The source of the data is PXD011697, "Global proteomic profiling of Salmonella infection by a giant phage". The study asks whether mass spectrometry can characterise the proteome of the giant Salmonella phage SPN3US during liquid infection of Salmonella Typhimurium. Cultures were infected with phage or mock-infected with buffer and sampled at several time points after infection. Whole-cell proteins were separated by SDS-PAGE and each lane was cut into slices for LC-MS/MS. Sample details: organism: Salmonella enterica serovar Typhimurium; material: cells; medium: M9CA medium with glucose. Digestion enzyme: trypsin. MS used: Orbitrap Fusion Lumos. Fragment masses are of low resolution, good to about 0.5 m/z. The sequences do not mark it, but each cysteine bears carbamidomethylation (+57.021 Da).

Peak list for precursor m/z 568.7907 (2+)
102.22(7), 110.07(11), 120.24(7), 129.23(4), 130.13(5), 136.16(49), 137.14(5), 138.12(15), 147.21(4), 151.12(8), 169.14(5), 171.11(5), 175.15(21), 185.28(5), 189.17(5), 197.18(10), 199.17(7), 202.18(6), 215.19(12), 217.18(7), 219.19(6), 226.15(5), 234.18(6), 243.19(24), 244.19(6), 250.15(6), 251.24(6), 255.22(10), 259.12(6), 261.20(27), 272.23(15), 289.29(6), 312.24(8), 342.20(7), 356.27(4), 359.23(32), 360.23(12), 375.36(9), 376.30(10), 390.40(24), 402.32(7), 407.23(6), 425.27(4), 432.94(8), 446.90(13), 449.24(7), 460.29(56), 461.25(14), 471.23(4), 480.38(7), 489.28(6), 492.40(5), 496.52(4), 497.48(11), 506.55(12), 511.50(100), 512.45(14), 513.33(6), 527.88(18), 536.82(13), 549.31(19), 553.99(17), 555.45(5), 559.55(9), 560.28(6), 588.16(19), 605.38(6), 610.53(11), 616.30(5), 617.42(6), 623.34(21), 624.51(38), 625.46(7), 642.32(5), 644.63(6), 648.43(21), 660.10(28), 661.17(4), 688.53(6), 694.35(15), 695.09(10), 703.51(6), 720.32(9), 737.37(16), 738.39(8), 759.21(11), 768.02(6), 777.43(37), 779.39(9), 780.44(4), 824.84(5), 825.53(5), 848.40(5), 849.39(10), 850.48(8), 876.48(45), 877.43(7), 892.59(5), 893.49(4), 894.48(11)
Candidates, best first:
#1 (+42.01)-AM(+15.99)VEVFLNR (confidence 0.80)
#2 something else (confidence 0.20)
Measured neutral mass: 1135.567 Da
Matched peaks: 876.48: y7, 777.43: y6, 261.20: b2, 648.43: y5, 175.15: y1, 549.31: y4, 588.16: b5, 342.20: b3-H2O, 402.32: y3, 877.43: y7 isotope, 489.28: b4, 289.29: y2, 848.40: b7, 471.23: b4-H2O